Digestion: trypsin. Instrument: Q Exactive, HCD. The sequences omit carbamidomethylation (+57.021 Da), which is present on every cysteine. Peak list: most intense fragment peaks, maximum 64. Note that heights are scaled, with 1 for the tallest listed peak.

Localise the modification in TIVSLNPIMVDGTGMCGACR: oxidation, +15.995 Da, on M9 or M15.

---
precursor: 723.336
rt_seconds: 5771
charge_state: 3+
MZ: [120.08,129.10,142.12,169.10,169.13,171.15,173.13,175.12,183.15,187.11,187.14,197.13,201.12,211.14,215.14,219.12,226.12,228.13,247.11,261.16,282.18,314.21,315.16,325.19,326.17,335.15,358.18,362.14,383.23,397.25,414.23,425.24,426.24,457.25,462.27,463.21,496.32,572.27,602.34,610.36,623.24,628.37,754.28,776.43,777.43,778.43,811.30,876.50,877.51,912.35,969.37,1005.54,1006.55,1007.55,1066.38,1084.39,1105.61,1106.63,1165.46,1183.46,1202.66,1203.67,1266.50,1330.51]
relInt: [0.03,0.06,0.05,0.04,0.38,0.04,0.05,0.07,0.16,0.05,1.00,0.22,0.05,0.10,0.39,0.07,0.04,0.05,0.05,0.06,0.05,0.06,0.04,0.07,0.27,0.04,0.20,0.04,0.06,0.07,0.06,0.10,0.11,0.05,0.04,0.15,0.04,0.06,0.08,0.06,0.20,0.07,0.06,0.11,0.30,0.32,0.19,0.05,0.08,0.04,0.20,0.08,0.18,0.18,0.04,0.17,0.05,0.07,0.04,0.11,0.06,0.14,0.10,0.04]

Assigned site M9: TIVSLNPIM(ox)VDGTGMCGACR. ion(s): y7 at 811.30, y9 at 969.37 and y10 at 1084.39 | fits: M9 | does not fit: M15.

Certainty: 0.99
Peaks accounted for: internal VS-H2O at 169.10 | internal SL-CO at 173.13 | y1 at 175.12 | internal PI-CO at 183.15 | internal VS at 187.11 | a2 at 187.14 | b2-H2O at 197.13 | internal SL at 201.12 | internal PI at 211.14 | b2 at 215.14 | internal M(ox)V-CO at 219.12 | internal LN at 228.13 | internal M(ox)V at 247.11 | b3 at 314.21 | internal SLN at 315.16 | internal LNP at 325.19 | y2 at 335.15 | internal PIM(ox) at 358.18 | internal M(ox)VD at 362.14 | b4-H2O at 383.23 | internal VSLN at 414.23 | internal PIM(ox)V at 457.25 | y4 at 463.21 | b5-H2O at 496.32 | internal PIM(ox)VD at 572.27 | b6-H2O at 610.36 | y5 at 623.24 | b6 at 628.37 | y6 at 754.28 | y7 at 811.30 | y8 at 912.35 | y9 at 969.37 | y10-H2O at 1066.38 | y10 at 1084.39 | y11-H2O at 1165.46 | y11 at 1183.46 | y12-CH4SO at 1266.50 | y12 at 1330.51